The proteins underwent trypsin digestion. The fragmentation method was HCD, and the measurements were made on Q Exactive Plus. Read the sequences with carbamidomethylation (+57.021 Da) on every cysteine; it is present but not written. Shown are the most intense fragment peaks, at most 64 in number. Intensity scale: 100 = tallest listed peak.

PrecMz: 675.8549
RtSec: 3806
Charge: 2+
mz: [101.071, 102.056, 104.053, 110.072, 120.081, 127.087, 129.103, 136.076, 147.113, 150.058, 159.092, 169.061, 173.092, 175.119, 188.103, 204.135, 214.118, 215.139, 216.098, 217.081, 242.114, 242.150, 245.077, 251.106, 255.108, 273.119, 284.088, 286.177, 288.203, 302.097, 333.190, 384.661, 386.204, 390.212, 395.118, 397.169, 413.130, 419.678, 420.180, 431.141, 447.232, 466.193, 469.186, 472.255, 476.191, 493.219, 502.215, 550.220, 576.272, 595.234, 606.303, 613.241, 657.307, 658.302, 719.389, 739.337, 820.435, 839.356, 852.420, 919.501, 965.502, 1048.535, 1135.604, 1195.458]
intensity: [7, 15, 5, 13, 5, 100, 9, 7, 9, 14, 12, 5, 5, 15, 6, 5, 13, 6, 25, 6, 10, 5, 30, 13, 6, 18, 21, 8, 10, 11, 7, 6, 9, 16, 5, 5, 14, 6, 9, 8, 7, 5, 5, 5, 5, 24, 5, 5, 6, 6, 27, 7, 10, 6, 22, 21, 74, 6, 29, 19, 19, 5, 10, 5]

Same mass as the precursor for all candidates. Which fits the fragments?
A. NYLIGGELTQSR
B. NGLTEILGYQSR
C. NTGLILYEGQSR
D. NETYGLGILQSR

Option C. Matched b and y ions stand at 2 for A, 4 for B, 11 for C and 2 for D.

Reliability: firm
Fragment assignments:
mz,ion
175.12,y1
390.21,y3
447.23,y4
576.27,y5
739.34,y6
852.42,y7
965.50,y8
1135.60,y10
216.10,b2
273.12,b3
386.20,b4
255.11,b3-H2O
188.10,a2
101.07,immonium Q
102.06,immonium E
136.08,immonium Y